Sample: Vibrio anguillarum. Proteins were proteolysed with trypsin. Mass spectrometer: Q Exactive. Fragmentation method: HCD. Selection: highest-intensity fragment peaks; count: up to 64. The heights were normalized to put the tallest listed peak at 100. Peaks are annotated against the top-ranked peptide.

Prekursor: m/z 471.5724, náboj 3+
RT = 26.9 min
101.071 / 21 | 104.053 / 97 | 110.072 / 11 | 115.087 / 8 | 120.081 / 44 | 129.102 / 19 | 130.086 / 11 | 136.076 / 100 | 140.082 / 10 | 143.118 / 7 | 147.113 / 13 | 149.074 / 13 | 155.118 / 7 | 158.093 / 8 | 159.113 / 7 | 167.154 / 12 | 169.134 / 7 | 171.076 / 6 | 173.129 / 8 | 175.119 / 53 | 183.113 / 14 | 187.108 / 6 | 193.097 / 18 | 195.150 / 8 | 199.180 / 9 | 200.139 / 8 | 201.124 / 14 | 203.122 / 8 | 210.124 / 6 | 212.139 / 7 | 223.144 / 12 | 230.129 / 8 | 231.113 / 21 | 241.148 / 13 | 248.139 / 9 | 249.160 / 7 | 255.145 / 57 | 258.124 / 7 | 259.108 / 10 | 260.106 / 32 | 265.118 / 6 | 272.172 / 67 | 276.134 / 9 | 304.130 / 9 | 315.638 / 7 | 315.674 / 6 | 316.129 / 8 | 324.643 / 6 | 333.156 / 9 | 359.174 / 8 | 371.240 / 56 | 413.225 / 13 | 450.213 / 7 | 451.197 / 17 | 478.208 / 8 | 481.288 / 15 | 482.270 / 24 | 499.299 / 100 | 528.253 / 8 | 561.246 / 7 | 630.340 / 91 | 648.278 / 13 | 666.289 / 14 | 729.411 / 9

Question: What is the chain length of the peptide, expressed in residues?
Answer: 12 residues.

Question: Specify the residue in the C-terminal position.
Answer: Residue: arginine (R).

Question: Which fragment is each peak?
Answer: 101.071 is a1 | 104.053 is imm(M) | 120.081 is imm(F) | 136.076 is imm(Y) | 158.093 is y1-NH3 | 159.113 is int(SV-CO) | 175.119 is y1 | 187.108 is int(SV) | 248.139 is a2 | 255.145 is y2-NH3 | 258.124 is b2-H2O | 259.108 is b2-NH3 | 260.106 is int(MQ) | 265.118 is int(YT) | 272.172 is y2 | 276.134 is b2 | 315.674 is y5++ | 316.129 is b3-NH3 | 333.156 is b3 | 359.174 is int(VMQ) | 371.240 is y3 | 478.208 is b4-H2O | 481.288 is y4-H2O | 482.270 is y4-NH3 | 499.299 is y4 | 630.340 is y5 | 666.289 is b6-H2O | 729.411 is y6

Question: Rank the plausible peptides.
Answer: QFGYTSVMQVPR (0.99)

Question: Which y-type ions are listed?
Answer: y1, y2, y3, y4, y5 and y6.